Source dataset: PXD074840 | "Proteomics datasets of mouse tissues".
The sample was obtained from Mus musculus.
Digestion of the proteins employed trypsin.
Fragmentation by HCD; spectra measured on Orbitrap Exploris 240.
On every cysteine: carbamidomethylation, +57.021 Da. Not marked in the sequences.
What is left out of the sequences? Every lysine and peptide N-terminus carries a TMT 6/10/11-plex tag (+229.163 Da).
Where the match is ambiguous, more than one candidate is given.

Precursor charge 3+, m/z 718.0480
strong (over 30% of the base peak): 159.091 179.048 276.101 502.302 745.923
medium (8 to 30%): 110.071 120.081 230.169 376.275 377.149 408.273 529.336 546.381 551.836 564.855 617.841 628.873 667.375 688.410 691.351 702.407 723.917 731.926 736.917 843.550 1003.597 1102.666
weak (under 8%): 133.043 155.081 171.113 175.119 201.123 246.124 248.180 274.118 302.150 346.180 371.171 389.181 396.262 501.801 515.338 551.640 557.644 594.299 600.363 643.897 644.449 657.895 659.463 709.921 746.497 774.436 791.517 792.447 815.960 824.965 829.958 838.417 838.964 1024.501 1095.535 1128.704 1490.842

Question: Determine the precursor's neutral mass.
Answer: (m/z − 1.00728) × 3 = 2151.122 Da.

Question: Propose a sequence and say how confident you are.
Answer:
1) GKFPDVPGFSWVTPC, secure, 99%

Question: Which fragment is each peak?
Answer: 120.081 imm F | 133.043 imm C(cam) | 155.081 int(PG) | 159.091 imm W | 179.048 y1 | 201.123 int(VT) | 230.169 tag ion | 246.124 int(SW-CO) | 274.118 int(SW) | 276.101 y2 | 302.150 int(PGF) | 377.149 y3 | 389.181 int(PGFS) | 396.262 b3 2+ | 502.302 b5 2+ | 551.836 b6 2+ | 600.363 b7 2+ | 628.873 b8 2+ | 644.449 b2 | 702.407 b9 2+ | 736.917 b10-H2O 2+ | 745.923 b10 2+ | 791.517 b3 | 829.958 b11-H2O 2+ | 838.964 b11 2+ | 1003.597 b5 | 1102.666 b6 | 1490.842 b10

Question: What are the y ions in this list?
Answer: y1, y2 and y3.

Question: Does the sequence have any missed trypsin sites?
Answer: No cut occurred after K2, so the count is 1.

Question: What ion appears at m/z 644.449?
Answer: At m/z 644.449 the ion is b2, which denotes the first 2 residues (GK), charge 1+.